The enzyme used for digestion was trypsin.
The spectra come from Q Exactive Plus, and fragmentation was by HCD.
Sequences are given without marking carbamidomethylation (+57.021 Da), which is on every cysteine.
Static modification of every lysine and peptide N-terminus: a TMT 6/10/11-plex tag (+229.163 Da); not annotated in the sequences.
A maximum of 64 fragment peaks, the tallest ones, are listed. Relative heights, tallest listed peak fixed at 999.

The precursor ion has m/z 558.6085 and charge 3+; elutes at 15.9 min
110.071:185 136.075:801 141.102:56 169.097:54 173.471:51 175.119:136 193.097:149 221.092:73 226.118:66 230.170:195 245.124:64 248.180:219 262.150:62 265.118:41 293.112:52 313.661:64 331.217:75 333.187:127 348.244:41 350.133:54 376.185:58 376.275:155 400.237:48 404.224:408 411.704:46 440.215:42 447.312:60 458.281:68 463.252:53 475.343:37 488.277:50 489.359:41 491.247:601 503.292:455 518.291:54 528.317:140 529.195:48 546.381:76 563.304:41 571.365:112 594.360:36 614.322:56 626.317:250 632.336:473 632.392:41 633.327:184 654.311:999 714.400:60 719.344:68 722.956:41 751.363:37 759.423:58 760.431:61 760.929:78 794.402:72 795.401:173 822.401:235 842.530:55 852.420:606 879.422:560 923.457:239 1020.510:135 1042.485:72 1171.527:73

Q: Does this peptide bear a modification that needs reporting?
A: No, none to report.

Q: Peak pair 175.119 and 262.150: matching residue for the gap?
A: For a gap of 87.031, the match is serine (S), with residue mass 87.032.

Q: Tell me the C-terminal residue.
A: Arginine (R)

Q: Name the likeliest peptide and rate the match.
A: TCYPAGYEVAASR, probability 99%

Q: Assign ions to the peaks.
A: 136.075 -> immonium Y; 141.102 -> PA-28 internal; 169.097 -> PA internal; 175.119 -> y1; 193.097 -> GY-28 internal; 221.092 -> GY internal; 226.118 -> PAG internal; 230.170 -> tag ion; 245.124 -> y2-17; 262.150 -> y2; 265.118 -> YE-28 internal; 293.112 -> YE internal; 331.217 -> b1; 333.187 -> y3; 350.133 -> GYE internal; 404.224 -> y4; 463.252 -> a2; 491.247 -> b2; 503.292 -> y5; 614.322 -> y6-18; 626.317 -> a3; 632.336 -> y6; 654.311 -> b3; 751.363 -> b4; 794.402 -> a5; 795.401 -> y7; 822.401 -> b5; 852.420 -> y8; 879.422 -> b6; 923.457 -> y9; 1020.510 -> y10; 1042.485 -> b7; 1171.527 -> b8

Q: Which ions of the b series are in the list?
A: b1, b2, b3, b4, b5, b6, b7 and b8.

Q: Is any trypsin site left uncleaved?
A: It has none.